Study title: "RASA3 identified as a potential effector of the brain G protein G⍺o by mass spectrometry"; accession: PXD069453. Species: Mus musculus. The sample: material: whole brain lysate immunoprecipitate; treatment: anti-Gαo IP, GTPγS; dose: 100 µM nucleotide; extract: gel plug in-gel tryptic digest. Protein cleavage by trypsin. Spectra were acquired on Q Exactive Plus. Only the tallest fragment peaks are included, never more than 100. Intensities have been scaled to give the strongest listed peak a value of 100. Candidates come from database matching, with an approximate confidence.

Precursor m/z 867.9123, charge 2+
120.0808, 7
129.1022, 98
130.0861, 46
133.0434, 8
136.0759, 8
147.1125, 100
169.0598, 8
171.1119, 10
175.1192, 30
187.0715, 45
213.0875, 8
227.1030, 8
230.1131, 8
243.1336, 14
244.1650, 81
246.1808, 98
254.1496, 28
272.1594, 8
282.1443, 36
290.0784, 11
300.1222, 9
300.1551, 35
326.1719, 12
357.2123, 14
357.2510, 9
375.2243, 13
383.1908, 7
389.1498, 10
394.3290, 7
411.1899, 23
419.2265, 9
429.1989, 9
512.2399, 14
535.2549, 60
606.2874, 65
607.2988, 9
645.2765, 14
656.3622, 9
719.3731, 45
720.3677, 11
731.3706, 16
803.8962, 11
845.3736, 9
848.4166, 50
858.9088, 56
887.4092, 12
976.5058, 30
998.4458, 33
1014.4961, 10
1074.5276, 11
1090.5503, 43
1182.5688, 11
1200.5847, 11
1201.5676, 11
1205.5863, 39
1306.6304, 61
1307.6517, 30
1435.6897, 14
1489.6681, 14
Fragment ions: {"147.1125": "y1 +K", "246.1808": "y2 +V", "375.2243": "y3 +E", "535.2549": "y4 +C[Carbamidomethyl]", "606.2874": "y5 +A", "719.3731": "y6 +L", "848.4166": "y7 +E", "976.5058": "y8 +K", "1090.5503": "y9 +N", "1205.5863": "y10 +D", "1306.6304": "y11 +T", "1435.6897": "y12 +E", "187.0715": "b2 +Q[Deamidated]G", "300.1551": "b3 +L", "429.1989": "b4 +E", "645.2765": "b6 +TD", "887.4092": "b8 +NK", "1200.5847": "b11 +ELA", "1489.6681": "b13 +C[Carbamidomethyl]E", "129.1022": "y1-H2O", "130.0861": "y1-NH3", "357.2123": "y3-H2O", "169.0598": "b2-H2O", "282.1443": "b3-H2O", "411.1899": "b4-H2O", "512.2399": "b5-H2O", "998.4458": "b9-H2O", "1182.5688": "b11-H2O", "272.1594": "a3", "858.9088": "precursor-H2O²⁺", "171.1119": "int GL", "243.1336": "int LE", "290.0784": "int C[Carbamidomethyl]E", "389.1498": "int C[Carbamidomethyl]EV", "133.0434": "imm. C(cam)"}
Match: Q[Deamidated]GLETDNKELAC[Carbamidomethyl]EVK
Confidence: 98%
Competing matches: none
Mods: deamidation on Q1 and carbamidomethylation on C12
Monoisotopic mass: 1733.8142 Da
Share of listed intensity explained: 76%
Species: Mus musculus
Order taken from the database: Q1-G2